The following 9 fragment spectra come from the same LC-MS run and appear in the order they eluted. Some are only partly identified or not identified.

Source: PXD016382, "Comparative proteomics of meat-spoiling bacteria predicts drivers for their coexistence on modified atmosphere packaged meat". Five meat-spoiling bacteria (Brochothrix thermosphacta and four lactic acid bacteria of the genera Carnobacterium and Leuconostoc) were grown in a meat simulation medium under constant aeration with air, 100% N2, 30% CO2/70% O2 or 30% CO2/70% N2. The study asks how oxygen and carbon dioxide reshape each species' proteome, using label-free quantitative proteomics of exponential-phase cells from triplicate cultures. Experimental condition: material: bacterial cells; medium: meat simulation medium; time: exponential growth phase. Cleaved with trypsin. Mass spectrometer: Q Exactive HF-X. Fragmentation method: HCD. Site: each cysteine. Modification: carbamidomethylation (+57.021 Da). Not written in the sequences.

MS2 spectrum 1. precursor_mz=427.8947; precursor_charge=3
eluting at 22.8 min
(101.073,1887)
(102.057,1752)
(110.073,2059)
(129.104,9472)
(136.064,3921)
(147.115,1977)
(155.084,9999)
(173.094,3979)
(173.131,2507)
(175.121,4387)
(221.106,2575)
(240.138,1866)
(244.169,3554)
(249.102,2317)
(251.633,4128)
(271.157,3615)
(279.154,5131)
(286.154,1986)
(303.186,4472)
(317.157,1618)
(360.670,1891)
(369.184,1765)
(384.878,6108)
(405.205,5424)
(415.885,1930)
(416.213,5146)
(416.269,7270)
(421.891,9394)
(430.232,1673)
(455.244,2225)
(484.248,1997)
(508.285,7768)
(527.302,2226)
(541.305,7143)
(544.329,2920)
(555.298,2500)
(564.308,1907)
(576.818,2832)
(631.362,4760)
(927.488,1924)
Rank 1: EHRPMSQIQR [0.99]
PTMs: none | Formula: C52H88N20O16S | Monoisotopic mass: 1280.6408 Da | Precursor neutral mass: 1280.662 Da | Order not shown by the fragments: P4-M5
Marked peaks: Q immonium (101.073); a_1 (102.057); H immonium (110.073); y_1 (175.121); b_2-H2O (249.102); b_4-H2O 2+ (251.633); y_2-NH3 (286.154); y_2 (303.186); b_5-H2O 2+ (317.157); b_6-H2O 2+ (360.670); y_9 3+ (384.878); b_3-H2O (405.205); y_3 (416.269); precursor-H2O 3+ (421.891); y_7 2+ (430.232); y_8 2+ (508.285); y_4-NH3 (527.302); y_4 (544.329); y_9 2+ (576.818); y_5 (631.362)

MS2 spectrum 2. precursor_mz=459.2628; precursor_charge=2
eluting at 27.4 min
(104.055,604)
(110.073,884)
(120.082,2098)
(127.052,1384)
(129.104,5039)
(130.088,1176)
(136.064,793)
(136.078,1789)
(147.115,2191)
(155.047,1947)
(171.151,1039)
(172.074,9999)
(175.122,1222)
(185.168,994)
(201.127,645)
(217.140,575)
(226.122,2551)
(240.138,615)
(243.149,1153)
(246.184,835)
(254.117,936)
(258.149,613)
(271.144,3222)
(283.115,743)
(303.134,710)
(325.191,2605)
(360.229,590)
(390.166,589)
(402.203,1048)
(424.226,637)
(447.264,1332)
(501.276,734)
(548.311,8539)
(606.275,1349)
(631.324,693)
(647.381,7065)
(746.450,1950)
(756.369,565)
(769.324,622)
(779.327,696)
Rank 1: GNVVTSNVK [0.99]
PTMs: none | Formula: C38H68N12O14 | Monoisotopic mass: 916.4978 Da | Precursor neutral mass: 916.511 Da | Order not shown by the fragments: G1-N2
Marked peaks: y_1-H2O (129.104); y_1-NH3 (130.088); y_1 (147.115); b_2-NH3 (155.047); b_2 (172.074); internal-VT (201.127); a_3 (243.149); y_2 (246.184); b_3-NH3 (254.117); b_3 (271.144); internal-TSN (303.134); y_3 (360.229); internal-VTSN (402.203); y_4 (447.264); y_5 (548.311); y_6 (647.381); y_7 (746.450)

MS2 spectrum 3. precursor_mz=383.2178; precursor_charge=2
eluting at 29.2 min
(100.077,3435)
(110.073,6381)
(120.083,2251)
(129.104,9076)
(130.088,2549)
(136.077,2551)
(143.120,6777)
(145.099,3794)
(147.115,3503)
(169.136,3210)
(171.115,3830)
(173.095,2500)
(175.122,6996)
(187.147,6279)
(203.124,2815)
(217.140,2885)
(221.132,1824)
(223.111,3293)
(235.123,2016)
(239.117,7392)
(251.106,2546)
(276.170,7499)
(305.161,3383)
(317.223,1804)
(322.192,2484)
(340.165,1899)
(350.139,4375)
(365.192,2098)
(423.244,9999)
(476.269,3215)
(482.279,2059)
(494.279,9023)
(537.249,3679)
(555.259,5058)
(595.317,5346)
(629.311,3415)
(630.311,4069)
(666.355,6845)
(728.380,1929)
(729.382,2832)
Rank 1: VAYDAVK [0.98]
PTMs: none | Formula: C35H56N8O11 | Monoisotopic mass: 764.4069 Da | Precursor neutral mass: 764.421 Da | Order not shown by the fragments: Y3-D4, A5-V6
Marked peaks: y_1-H2O (129.104); y_1-NH3 (130.088); Y immonium (136.077); a_2 (143.120); y_1 (147.115); b_2 (171.115); y_3 (317.223); y_5 (595.317); y_6 (666.355)
Likely interfering peptide: THTTNVATFR [z=3] - y_1 (175.122); b_2 (239.117); y_2 (322.192); b_3 (340.165); y_3 (423.244); y_4 (494.279); b_5 (555.259)

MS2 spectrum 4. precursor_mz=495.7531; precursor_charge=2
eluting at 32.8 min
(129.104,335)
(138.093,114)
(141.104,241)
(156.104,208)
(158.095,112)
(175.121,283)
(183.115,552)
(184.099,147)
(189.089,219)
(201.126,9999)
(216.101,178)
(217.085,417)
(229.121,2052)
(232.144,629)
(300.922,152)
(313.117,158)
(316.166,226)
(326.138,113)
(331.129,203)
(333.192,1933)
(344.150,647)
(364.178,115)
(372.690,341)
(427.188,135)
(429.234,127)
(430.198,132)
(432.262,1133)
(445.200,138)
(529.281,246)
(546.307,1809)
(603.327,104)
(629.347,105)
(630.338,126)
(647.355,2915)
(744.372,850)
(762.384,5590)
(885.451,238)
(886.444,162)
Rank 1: DLDTNVTGR [0.99]
PTMs: none | Formula: C39H67N13O17 | Monoisotopic mass: 989.4778 Da | Precursor neutral mass: 989.492 Da | Order not shown by the fragments: D1-L2
Marked peaks: y_1-NH3 (158.095); y_1 (175.121); internal-DT-CO (189.089); a_2 (201.126); internal-TN (216.101); internal-DT (217.085); b_2 (229.121); y_2 (232.144); internal-DTN-H2O (313.117); y_3-NH3 (316.166); b_3-H2O (326.138); internal-DTN (331.129); y_3 (333.192); b_3 (344.150); y_7-H2O 2+ (372.690); b_4-H2O (427.188); y_8-H2O 2+ (429.234); internal-DTNV (430.198); y_4 (432.262); b_4 (445.200); y_5-NH3 (529.281); y_5 (546.307); y_6-H2O (629.347); y_6 (647.355); y_7-H2O (744.372); y_7 (762.384)

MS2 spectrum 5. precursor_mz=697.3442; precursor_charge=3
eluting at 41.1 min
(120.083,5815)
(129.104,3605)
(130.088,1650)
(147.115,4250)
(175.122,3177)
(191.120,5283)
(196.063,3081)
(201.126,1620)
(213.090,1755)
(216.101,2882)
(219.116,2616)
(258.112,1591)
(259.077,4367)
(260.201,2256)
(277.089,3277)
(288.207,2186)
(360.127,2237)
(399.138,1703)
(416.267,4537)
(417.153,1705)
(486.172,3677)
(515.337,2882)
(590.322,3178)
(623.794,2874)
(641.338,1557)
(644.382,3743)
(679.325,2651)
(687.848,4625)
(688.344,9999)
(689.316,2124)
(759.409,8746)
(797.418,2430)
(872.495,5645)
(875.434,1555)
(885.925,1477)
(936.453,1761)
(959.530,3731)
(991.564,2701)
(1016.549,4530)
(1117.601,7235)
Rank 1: AFTGEEVETTEVTEKYEK [0.60]
Precursor neutral mass: 2089.011 Da
Marked peaks: F immonium (120.083); y_1-H2O (129.104); y_1-NH3 (130.088); y_1 (147.115); a_2 (191.120); b_2 (219.116); y_6 (797.418); y_15 2+ (885.925); y_16 2+ (936.453)

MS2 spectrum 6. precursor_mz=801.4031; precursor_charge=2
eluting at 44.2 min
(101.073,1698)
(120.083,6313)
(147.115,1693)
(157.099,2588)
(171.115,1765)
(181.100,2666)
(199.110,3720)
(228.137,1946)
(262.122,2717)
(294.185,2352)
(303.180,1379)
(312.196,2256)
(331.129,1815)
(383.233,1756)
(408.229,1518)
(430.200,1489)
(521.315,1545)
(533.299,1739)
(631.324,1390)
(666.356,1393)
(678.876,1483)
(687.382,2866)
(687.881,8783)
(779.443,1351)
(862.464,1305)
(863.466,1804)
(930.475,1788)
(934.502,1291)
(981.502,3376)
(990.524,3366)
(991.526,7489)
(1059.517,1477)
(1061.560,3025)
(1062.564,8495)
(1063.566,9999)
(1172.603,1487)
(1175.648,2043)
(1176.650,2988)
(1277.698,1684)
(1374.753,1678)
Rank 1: DSQVLEGEIGVGDQR [0.90]
PTMs: none | Formula: C65H108N20O27 | Monoisotopic mass: 1600.7693 Da | Precursor neutral mass: 1600.792 Da | Order not shown by the fragments: D1-Q3, G7-I9, G10-D13, Q14-R15
Marked peaks: Q immonium (101.073); y_2 (303.180); b_3 (331.129); b_4 (430.200); y_6 (631.324); y_9 (930.475); y_10 (1059.517); y_11 (1172.603)
Likely interfering peptide: VGAPTIAGATVEGTVEK [z=2] - y_1 (147.115); b_2 (157.099); b_3 (228.137); y_5 (533.299); y_8 (862.464); y_10 (990.524); y_11 (1061.560)

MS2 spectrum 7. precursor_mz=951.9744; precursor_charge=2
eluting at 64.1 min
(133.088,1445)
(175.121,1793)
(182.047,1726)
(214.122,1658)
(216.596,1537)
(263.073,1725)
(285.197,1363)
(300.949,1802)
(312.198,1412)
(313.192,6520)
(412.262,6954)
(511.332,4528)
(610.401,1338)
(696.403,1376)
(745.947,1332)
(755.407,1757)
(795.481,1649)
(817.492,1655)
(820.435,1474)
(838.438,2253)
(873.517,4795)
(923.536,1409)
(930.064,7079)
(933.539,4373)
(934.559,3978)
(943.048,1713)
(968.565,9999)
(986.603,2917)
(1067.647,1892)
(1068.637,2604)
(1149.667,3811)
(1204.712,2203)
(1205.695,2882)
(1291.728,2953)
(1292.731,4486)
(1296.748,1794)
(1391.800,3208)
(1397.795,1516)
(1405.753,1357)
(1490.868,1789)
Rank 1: DM(ox)QDTFYITEEILLR [0.90]
PTMs: oxidation on M2 | Formula: C84H131N19O29S | Monoisotopic mass: 1901.9081 Da | Precursor neutral mass: 1901.934 Da | Order not shown by the fragments: D1-M2, Q3-D4, T9-L14
Marked peaks: y_1 (175.121); b_2 (263.073); y_7 (873.517); y_8 (986.603); y_9 (1149.667); y_10 (1296.748); y_11 (1397.795)

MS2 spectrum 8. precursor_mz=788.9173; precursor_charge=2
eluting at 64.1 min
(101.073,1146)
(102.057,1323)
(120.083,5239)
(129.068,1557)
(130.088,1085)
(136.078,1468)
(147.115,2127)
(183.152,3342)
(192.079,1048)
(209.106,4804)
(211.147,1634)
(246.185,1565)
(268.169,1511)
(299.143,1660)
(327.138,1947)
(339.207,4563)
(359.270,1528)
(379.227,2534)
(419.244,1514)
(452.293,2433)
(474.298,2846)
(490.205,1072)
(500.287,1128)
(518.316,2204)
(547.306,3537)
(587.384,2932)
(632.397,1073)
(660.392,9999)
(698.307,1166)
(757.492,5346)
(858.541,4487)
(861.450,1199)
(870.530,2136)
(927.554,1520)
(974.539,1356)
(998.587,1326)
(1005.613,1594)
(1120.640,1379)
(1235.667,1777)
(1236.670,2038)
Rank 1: YYYLIDLDPVFR [0.90]
PTMs: none | Formula: C78H109N15O20 | Monoisotopic mass: 1575.7973 Da | Precursor neutral mass: 1575.820 Da | Order not shown by the fragments: D6-D8, P9-R12
Marked peaks: F immonium (120.083); Y immonium (136.078); a_2 (299.143); b_2 (327.138); b_3 (490.205); y_4 (518.316); y_7 (861.450); y_8 (974.539)

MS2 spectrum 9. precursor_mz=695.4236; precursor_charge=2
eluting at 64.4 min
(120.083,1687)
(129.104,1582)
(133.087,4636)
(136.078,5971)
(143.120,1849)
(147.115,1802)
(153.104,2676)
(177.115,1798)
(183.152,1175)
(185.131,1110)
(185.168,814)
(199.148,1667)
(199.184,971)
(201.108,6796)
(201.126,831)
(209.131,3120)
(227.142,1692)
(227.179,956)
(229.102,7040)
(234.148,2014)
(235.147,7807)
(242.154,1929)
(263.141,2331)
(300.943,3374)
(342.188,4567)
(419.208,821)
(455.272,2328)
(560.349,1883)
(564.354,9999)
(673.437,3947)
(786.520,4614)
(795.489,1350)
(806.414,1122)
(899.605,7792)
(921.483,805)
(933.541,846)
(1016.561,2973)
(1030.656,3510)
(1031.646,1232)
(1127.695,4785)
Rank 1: YVPMLLINIVSK [0.99]
PTMs: none | Formula: C66H112N14O16S | Monoisotopic mass: 1388.8101 Da | Precursor neutral mass: 1388.833 Da | Order not shown by the fragments: Y1-V2, N8-V10
Marked peaks: y_1-H2O (129.104); Y immonium (136.078); y_1 (147.115); internal-LL-CO (199.184); internal-PM-CO (201.108); internal-LL (227.179); internal-PM (229.102); y_2 (234.148); a_2 (235.147); b_2 (263.141); b_3-H2O (342.188); internal-PMLL (455.272); y_5 (560.349); y_10 2+ (564.354); y_6 (673.437); y_7 (786.520); y_8 (899.605); y_9 (1030.656); y_10 (1127.695)